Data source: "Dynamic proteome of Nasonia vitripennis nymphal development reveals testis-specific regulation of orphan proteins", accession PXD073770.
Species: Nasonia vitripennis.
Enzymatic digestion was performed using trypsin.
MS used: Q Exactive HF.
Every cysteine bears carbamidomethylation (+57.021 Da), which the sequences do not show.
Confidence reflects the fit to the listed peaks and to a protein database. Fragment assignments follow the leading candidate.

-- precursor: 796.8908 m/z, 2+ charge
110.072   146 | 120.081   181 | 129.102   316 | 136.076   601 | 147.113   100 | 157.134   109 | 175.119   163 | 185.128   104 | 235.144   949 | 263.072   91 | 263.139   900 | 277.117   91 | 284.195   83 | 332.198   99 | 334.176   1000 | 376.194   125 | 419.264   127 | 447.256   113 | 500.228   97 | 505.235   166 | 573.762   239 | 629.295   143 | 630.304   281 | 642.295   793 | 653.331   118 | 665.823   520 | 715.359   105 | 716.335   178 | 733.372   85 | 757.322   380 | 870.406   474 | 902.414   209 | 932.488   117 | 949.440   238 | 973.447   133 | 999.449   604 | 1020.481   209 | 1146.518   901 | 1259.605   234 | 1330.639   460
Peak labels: {"175.119": "y1 +R", "376.194": "y3 +NS", "505.235": "y4 +E", "642.295": "y5 +H", "757.322": "y6 +D", "870.406": "y7 +L", "999.449": "y8 +E", "500.228": "y8²⁺", "1146.518": "y9 +F", "573.762": "y9²⁺", "1259.605": "y10 +L", "630.304": "y10²⁺", "1330.639": "y11 +A", "665.823": "y11²⁺", "715.359": "y12²⁺ +V", "263.139": "b2 +YV", "334.176": "b3 +A", "447.256": "b4 +L", "235.144": "a2", "419.264": "a4", "157.134": "int. AL-CO", "185.128": "int. AL", "277.117": "int. FE", "284.195": "int. VAL", "332.198": "int. ALF", "110.072": "Imm-H", "120.081": "Imm-F", "136.076": "Imm-Y"}
Assignment: YVALFELDHENSR
Assignment confidence: 99%
Lower-ranked matches: -
Formula: C71H105N19O23
Monoisotopic mass: 1591.7631 Da
Intensity explained: 84%
Cleavages seen: 11 of 12
Order not shown by the fragments: N11-S12